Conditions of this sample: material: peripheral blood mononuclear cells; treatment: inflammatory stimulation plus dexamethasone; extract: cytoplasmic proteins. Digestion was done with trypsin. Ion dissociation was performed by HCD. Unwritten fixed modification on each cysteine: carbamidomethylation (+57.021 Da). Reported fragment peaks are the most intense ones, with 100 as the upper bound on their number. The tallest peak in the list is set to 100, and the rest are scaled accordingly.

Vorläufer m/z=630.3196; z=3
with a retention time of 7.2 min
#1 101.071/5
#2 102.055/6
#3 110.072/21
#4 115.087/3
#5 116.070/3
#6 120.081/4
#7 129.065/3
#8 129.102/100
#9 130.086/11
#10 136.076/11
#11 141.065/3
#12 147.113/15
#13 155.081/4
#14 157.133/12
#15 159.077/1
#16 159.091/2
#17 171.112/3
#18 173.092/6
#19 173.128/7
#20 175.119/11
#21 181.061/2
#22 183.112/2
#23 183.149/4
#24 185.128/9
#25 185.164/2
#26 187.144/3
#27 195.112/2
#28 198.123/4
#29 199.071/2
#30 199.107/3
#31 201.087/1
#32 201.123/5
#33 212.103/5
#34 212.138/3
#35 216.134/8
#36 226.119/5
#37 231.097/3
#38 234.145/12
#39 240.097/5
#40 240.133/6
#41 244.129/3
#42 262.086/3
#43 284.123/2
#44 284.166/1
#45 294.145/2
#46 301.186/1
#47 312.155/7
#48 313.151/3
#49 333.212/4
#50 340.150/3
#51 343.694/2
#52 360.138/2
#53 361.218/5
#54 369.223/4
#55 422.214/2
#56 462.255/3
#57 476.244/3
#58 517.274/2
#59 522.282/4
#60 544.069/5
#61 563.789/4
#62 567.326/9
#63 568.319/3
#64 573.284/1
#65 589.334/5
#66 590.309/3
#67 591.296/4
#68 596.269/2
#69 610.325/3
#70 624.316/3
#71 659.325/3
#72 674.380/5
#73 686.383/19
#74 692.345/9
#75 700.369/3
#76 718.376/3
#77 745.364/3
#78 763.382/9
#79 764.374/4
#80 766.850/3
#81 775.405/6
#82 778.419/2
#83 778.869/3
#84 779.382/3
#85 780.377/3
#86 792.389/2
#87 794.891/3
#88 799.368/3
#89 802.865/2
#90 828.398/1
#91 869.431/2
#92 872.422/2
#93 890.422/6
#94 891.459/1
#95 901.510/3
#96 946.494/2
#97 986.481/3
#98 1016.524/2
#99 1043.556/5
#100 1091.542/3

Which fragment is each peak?
y1+ = 147.113, y2+ = 234.145, y3+ = 333.212, y4+ = 462.255, y5+ = 591.296, y6+ = 692.345, y7+ = 763.382, y10+ = 1091.542, y11++ = 610.325, y12++ = 674.380, y14++ = 775.405, y14+++ = 517.274, b3+ = 340.150, b8+ = 869.431, b10++ = 563.789, b14++ = 778.869, b15++ = 828.398, y1-H2O+ = 129.102, y1-NH3+ = 130.086, y2-H2O+ = 216.134, y5-H2O+ = 573.284, y7-H2O+ = 745.364, b7-H2O+ = 780.377, b11-H2O++ = 590.309, a2+ = 199.071, a3+ = 312.155, p-H2O+++ = 624.316, KAT internal = 301.186, TEE internal = 360.138, immonium Q = 101.071, immonium E = 102.055

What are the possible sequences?
- [Gln->pyro-Glu]-QDISDKKAEKATEEVSK | 0.99
Likely interfering peptide: KQQSIAGSADSKPIDVSR, charge 3, m/z 629.67; its peaks: y1+ = 175.119, y3+ = 361.218, y4+ = 476.244, y6+ = 686.383, y8+ = 901.510, b10+ = 986.481